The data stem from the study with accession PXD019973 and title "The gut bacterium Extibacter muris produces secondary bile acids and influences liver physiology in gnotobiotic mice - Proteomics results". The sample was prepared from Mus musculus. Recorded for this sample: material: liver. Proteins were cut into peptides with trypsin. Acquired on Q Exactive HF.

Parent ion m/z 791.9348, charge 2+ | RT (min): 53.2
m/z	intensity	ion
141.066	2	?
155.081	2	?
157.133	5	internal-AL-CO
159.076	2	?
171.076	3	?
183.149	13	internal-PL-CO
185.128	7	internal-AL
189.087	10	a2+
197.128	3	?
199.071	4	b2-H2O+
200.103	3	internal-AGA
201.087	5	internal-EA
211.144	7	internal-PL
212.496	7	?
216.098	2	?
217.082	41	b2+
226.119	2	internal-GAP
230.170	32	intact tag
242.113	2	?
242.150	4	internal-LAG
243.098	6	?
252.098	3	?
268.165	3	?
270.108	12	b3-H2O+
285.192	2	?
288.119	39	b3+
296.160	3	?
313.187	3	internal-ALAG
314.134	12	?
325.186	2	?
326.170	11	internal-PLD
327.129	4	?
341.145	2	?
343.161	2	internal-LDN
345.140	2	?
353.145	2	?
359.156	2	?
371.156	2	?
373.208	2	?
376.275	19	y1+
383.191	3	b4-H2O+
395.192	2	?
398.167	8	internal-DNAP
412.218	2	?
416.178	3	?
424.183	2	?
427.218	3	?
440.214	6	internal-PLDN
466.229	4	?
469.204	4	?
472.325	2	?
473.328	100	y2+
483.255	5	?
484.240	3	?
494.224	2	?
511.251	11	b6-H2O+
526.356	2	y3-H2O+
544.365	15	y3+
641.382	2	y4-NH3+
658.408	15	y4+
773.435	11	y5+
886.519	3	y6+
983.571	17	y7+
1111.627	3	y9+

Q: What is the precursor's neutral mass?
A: It comes to 1581.855 Da, via (m/z − 1.00728) × 2.

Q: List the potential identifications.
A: SEALAGAPLDNAPK[TMT6plex]
Reliability: 0.99

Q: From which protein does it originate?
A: Large ribosomal subunit protein bL12m (Mrpl12, Q9DB15), residues 46 to 59.

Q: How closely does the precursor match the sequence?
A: The deviation from the calculated m/z of 791.9355 is -0.9 ppm.

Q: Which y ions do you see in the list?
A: y1, y2, y3, y4, y5, y6, y7 and y9.